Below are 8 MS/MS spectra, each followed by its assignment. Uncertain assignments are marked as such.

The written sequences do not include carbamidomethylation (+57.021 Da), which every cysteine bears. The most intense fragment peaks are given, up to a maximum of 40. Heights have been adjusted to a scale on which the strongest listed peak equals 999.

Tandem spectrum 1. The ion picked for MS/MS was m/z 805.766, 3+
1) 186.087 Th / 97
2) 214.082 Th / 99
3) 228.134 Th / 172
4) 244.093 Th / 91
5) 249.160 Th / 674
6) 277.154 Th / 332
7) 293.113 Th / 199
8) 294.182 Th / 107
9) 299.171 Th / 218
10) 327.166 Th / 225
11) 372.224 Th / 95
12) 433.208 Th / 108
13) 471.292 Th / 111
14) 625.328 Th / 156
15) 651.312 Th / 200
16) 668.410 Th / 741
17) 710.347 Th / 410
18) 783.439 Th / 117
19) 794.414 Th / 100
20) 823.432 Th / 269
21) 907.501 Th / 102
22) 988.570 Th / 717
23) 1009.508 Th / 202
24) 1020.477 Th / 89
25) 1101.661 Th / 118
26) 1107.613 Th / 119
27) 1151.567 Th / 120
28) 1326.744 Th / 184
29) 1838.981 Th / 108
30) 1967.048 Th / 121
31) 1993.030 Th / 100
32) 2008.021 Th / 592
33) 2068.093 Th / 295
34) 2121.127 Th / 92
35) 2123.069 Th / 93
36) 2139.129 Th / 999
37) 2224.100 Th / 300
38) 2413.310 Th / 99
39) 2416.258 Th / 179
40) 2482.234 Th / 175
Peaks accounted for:
m/z 294.182: y2
m/z 988.570: y8
m/z 1101.661: y9
m/z 1838.981: y15
m/z 1967.048: y16
m/z 2068.093: y17
m/z 2139.129: y18
m/z 277.154: b2
m/z 2121.127: y18-H2O
m/z 249.160: a2
Call: YIATQEEVDKHLPEILELFK, probability 90%
Modified residues: none
Theoretical neutral mass: 2414.2733 Da
Bonds covered: 7 of 19
Observed mass: 2414.276 Da

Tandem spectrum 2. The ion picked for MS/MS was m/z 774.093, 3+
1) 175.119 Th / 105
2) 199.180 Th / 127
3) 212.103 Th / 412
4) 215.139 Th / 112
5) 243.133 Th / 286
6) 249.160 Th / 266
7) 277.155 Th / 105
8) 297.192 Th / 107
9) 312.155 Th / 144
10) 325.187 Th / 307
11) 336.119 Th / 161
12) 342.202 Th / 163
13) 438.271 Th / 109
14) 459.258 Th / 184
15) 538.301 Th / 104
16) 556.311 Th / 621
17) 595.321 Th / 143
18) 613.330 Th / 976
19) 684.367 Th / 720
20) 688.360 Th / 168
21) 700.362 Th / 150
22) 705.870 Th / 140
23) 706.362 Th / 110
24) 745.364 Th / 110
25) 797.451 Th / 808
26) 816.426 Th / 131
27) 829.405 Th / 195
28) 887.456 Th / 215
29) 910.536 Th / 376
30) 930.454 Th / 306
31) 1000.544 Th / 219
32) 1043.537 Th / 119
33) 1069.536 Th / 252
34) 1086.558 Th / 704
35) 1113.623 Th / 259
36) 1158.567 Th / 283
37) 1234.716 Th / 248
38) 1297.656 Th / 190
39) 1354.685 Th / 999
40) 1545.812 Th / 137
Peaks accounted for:
m/z 459.258: y5
m/z 556.311: y6
m/z 613.330: y7
m/z 684.367: y8
m/z 797.451: y9
m/z 910.536: y10
m/z 1234.716: y13
m/z 243.133: b2
m/z 342.202: b3
m/z 688.360: b6
m/z 816.426: b7
m/z 1086.558: b10
m/z 1297.656: b12
m/z 538.301: y6-H2O
m/z 595.321: y7-H2O
m/z 1069.536: b10-NH3
m/z 215.139: a2
m/z 212.103: PN internal
m/z 325.187: PNI internal
m/z 438.271: PNII internal
Call: LEVFAQQGNVPNIIIAGPPGTGK, probability 99%
Modified residues: none
Theoretical neutral mass: 2319.2587 Da
Bonds covered: 12 of 22
Observed mass: 2319.257 Da

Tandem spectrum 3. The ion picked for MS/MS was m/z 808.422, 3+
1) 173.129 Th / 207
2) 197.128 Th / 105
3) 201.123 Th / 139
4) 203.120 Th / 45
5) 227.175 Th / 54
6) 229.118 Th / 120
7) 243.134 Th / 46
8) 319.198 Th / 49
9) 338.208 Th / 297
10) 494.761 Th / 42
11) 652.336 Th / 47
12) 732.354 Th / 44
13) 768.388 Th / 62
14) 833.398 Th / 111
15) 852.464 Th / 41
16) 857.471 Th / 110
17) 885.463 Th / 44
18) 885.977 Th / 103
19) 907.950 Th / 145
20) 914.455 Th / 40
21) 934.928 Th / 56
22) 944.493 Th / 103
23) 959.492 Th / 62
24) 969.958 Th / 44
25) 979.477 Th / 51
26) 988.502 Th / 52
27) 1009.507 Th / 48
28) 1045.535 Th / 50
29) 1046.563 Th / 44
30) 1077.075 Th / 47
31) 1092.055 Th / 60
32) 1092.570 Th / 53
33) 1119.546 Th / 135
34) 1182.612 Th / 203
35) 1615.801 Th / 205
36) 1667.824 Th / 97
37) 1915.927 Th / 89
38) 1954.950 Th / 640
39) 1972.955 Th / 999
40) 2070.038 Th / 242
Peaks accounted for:
m/z 319.198: y3
m/z 857.471: y8
m/z 944.493: y9
m/z 1182.612: y11
m/z 1667.824: y15
m/z 907.950: y16 2+
m/z 1915.927: y17
m/z 1972.955: y18
m/z 338.208: b3
m/z 201.123: y2-NH3
m/z 768.388: y14-NH3 2+
m/z 1954.950: y18-H2O
m/z 197.128: a2
m/z 227.175: IL internal
m/z 243.134: EI internal
Call: [-17.0265]-QILLGTFDQEIHTSPQVVDTAK, probability 90%
Modified residues: cyclisation to pyroglutamate on the N-terminus
Theoretical neutral mass: 2422.2380 Da
Bonds covered: 9 of 21
Observed mass: 2422.244 Da

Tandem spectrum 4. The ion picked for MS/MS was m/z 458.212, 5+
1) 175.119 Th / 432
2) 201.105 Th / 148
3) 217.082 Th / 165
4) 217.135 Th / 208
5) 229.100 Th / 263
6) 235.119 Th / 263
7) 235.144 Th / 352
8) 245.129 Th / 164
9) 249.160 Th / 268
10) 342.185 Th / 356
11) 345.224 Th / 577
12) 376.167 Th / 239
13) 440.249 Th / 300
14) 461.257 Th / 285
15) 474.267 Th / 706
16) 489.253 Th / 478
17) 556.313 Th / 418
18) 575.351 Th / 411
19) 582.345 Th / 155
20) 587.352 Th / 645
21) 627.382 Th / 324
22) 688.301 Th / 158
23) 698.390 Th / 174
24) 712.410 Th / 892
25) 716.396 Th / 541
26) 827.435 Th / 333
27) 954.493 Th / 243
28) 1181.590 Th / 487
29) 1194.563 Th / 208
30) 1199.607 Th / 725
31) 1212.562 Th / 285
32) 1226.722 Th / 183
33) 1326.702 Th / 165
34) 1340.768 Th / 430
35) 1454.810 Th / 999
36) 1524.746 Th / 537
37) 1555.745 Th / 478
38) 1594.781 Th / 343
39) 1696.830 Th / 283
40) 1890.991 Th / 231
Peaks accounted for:
m/z 954.493: y7
m/z 1212.562: y9
m/z 827.435: y13 2+
m/z 1194.563: y9-H2O
Call: MDEEEKAEIEEWREQAHK, probability 60%
Observed mass: 2286.024 Da

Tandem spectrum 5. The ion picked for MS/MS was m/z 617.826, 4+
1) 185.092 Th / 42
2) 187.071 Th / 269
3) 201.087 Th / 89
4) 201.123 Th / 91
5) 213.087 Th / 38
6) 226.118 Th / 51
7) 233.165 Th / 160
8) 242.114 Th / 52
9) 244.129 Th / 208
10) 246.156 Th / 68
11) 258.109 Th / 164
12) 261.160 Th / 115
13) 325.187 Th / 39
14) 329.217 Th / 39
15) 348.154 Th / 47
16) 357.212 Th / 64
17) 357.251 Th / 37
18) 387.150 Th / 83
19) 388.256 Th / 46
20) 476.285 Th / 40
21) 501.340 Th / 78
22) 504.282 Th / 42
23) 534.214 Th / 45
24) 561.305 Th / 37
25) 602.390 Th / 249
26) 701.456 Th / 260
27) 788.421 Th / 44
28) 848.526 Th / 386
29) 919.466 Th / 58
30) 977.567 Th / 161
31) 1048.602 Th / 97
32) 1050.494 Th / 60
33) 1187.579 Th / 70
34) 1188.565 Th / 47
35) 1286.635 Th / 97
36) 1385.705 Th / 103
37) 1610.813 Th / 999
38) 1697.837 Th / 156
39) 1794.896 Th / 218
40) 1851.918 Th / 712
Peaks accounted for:
m/z 246.156: y2
m/z 788.421: y7
m/z 919.466: y8
m/z 1050.494: y9
m/z 1286.635: y11
m/z 1385.705: y12
m/z 1610.813: y14
m/z 1697.837: y15
m/z 1794.896: y16
m/z 1851.918: y17
m/z 244.129: b3
m/z 357.212: b4
m/z 504.282: b5
m/z 226.118: b3-H2O
m/z 329.217: a4
m/z 476.285: a5
m/z 185.092: PS internal
m/z 201.087: EA internal
m/z 233.165: IF-CO internal
m/z 242.114: GPS internal
m/z 261.160: IF internal
m/z 325.187: PQV internal
Call: SGVIFIGPSPQVVHMMGDKLEAR, probability 99%
Modified residues: none
Theoretical neutral mass: 2467.2716 Da
Bonds covered: 13 of 22
Observed mass: 2467.275 Da

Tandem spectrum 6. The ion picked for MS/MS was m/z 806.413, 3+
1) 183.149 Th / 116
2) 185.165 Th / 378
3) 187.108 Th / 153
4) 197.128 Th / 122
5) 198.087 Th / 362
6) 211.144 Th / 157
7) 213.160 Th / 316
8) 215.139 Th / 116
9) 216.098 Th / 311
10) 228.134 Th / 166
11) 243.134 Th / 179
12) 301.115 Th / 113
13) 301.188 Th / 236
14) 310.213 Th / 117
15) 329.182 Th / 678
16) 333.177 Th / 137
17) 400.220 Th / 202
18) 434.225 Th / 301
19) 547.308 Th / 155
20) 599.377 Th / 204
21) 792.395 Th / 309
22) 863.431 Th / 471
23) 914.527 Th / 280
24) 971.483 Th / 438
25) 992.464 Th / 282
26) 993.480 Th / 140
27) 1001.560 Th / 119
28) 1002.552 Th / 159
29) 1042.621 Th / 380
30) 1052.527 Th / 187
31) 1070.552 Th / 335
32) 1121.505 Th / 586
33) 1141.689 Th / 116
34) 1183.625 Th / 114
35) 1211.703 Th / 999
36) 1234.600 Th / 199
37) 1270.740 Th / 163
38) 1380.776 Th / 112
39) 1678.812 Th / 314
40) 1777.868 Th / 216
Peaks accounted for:
m/z 333.177: y3
m/z 434.225: y4
m/z 547.308: y5
m/z 792.395: y7
m/z 863.431: y8
m/z 992.464: y9
m/z 1121.505: y10
m/z 1234.600: y11
m/z 213.160: b2
m/z 971.483: b8
m/z 1070.552: b9
m/z 1183.625: b10
m/z 185.165: a2
m/z 197.128: LT-H2O internal
m/z 198.087: NT-H2O internal
m/z 215.139: LT internal
m/z 216.098: NT internal
m/z 243.134: LE internal
Call: VIIWNTEDVLLEEANMLTGEK, probability 99%
Modified residues: none
Theoretical neutral mass: 2416.2196 Da
Bonds covered: 11 of 20
Observed mass: 2416.217 Da

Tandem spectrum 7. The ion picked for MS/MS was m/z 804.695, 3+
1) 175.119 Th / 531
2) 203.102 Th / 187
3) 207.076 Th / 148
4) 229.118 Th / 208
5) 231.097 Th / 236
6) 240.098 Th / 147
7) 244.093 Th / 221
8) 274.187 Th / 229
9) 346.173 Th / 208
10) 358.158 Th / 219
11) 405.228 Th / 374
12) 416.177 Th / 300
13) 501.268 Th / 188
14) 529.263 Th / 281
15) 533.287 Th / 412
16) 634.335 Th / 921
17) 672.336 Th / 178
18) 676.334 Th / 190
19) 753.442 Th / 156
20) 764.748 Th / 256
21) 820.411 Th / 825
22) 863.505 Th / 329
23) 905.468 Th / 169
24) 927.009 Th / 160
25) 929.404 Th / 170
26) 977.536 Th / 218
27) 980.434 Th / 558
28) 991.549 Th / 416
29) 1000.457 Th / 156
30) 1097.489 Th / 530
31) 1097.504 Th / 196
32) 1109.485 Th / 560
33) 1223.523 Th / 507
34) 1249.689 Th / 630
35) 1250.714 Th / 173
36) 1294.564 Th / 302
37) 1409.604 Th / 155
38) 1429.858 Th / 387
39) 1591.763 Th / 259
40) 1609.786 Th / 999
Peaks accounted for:
m/z 175.119: y1
m/z 274.187: y2
m/z 405.228: y3
m/z 533.287: y4
m/z 634.335: y5
m/z 820.411: y6
m/z 980.434: y7
m/z 1109.485: y8
m/z 1223.523: y9
m/z 1294.564: y10
m/z 1409.604: y11
m/z 231.097: b2
m/z 416.177: b4
m/z 529.263: b5
m/z 676.334: b6
m/z 203.102: a2
m/z 501.268: a5
m/z 244.093: QD internal
Call: TEQGIFAQQDANECWTQMVR, probability 99%
Modified residues: only the fixed ones
Theoretical neutral mass: 2411.0634 Da
Bonds covered: 15 of 19
Observed mass: 2411.063 Da

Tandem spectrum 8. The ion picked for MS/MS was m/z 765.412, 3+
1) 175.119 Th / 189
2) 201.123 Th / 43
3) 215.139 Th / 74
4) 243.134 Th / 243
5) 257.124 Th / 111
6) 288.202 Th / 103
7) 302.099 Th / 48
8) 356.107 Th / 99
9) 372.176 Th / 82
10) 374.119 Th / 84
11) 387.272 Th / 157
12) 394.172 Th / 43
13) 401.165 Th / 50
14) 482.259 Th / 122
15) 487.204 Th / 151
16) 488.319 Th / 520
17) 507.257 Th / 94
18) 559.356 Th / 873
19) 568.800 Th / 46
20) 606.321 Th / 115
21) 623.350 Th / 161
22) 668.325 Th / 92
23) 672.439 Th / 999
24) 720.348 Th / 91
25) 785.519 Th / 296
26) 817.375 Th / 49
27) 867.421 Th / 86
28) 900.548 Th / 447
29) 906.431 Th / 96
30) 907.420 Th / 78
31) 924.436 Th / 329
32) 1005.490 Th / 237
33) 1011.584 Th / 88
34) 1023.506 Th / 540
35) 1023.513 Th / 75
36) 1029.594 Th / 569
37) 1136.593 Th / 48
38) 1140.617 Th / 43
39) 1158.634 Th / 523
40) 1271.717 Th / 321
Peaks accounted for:
m/z 175.119: y1
m/z 288.202: y2
m/z 387.272: y3
m/z 488.319: y4
m/z 559.356: y5
m/z 672.439: y6
m/z 785.519: y7
m/z 900.548: y8
m/z 1029.594: y9
m/z 1158.634: y10
m/z 1271.717: y11
m/z 257.124: b2
m/z 623.350: b6
m/z 867.421: b8
m/z 924.436: b9
m/z 1023.513: b10
m/z 1136.593: b11
m/z 1011.584: y9-H2O
m/z 1140.617: y10-H2O
m/z 394.172: b4-NH3
m/z 507.257: b5-NH3
m/z 606.321: b6-NH3
m/z 906.431: b9-H2O
m/z 907.420: b9-NH3
m/z 1005.490: b10-H2O
m/z 201.123: TV internal
m/z 215.139: LE-CO internal
m/z 243.134: LE internal
m/z 302.099: DEG internal
m/z 356.107: EED-H2O internal
m/z 372.176: LEE internal
m/z 374.119: EED internal
m/z 401.165: VDEG internal
m/z 482.259: PGLVD internal
m/z 487.204: LEED internal
Call: QQPGLVDEGVLEEDIIATVLR, probability 99%
Modified residues: none
Theoretical neutral mass: 2293.2165 Da
Bonds covered: 15 of 20
Observed mass: 2293.214 Da

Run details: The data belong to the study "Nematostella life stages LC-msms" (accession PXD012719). The sample was prepared from Nematostella vectensis. The study compares proteomes, especially toxin abundances, across life stages of the sea anemone Nematostella vectensis. Unfertilized eggs (4 replicates) were re-run separately from other stages to avoid carry-over of abundant adult toxins, and one adult female sample was re-run for comparability with the earlier dataset. The digestion used trypsin. The instrument in this experiment was Q Exactive. Note that fragments of known charge are reported as if singly charged.